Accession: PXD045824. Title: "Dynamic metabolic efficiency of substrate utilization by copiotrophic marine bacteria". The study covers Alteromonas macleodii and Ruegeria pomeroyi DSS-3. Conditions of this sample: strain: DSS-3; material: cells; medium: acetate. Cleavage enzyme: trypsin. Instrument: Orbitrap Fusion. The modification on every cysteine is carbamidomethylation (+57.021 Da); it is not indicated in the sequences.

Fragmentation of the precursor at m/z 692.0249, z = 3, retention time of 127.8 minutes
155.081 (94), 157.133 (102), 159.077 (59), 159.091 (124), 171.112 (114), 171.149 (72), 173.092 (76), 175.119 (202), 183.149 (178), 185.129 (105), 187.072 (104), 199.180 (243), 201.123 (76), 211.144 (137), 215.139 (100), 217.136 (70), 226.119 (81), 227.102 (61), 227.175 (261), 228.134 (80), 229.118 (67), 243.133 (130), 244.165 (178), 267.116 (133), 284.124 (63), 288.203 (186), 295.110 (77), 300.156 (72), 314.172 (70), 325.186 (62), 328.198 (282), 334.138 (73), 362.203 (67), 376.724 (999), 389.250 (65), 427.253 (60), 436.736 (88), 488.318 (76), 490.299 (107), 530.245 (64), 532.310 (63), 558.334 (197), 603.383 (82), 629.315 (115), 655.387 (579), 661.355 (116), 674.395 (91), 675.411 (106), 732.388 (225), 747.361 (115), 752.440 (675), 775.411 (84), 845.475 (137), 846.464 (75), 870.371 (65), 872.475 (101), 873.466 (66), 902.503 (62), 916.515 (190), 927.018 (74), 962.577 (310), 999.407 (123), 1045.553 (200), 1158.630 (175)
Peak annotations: 175.119 [y1] | 558.334 [y6] | 655.387 [y7] | 328.198 [y7²⁺] | 752.440 [y8] | 376.724 [y8²⁺] | 962.577 [y10] | 295.110 [b2] | 870.371 [b7] | 999.407 [b8] | 267.116 [a2] | 226.119 [int(PGA)] | 228.134 [int(GAV)] | 300.156 [int(EGL)] | 325.186 [int(PGAV)] | 334.138 [int(FEG)]
Sequence: MYFEGLEELPLPPGAVVGR 90%
Mods: none
Calculated monoisotopic mass: 2073.0605 Da
Precursor mass error: -3.7 ppm
Cleavages seen: 8 of 18
Protein match: S-adenosyl-L-methionine methyltransferase (SPO0562, Q5LVY3)
Protein positions: 148-166
Organism: Ruegeria pomeroyi
Residues the ladder does not order: M1-Y2, F3-E7, P10-L11, G14-G18